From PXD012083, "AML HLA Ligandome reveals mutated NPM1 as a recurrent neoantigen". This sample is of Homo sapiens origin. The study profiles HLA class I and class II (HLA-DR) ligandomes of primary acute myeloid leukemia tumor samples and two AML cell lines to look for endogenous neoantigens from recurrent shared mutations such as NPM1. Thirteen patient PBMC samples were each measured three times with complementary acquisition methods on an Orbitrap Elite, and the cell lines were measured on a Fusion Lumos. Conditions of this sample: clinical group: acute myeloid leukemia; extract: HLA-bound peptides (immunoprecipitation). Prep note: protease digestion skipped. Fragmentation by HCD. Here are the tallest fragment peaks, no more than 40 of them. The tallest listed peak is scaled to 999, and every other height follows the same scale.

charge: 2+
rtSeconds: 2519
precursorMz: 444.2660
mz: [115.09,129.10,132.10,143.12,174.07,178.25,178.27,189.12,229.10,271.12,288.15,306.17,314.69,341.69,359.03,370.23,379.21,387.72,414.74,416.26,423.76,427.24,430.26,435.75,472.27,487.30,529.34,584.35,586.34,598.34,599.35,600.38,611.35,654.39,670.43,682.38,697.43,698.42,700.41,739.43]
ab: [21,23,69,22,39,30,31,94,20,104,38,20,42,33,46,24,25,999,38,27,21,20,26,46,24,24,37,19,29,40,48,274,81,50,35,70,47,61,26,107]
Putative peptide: MRALRAGL
Estimated probability: 99%
Theoretical neutral mass: 886.5171 Da
Cleavages seen: 6 of 7
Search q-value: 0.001
Protein: Endonuclease G, mitochondrial (ENDOG, Q14249)
Location: 1-8
Species: Homo sapiens
Residues the ladder does not order: M1-R2
Annotated peaks:
m/z 132.10: y1
m/z 189.12: y2
m/z 271.12: b2-NH3
m/z 288.15: b2
m/z 306.17: b5-NH3²⁺
m/z 314.69: b5²⁺
m/z 341.69: b6-NH3²⁺
m/z 370.23: y7-NH3²⁺
m/z 416.26: y4
m/z 435.75: parent-NH3²⁺
m/z 472.27: b4
m/z 529.34: y5
m/z 600.38: y6
m/z 611.35: b5-NH3
m/z 682.38: b6-NH3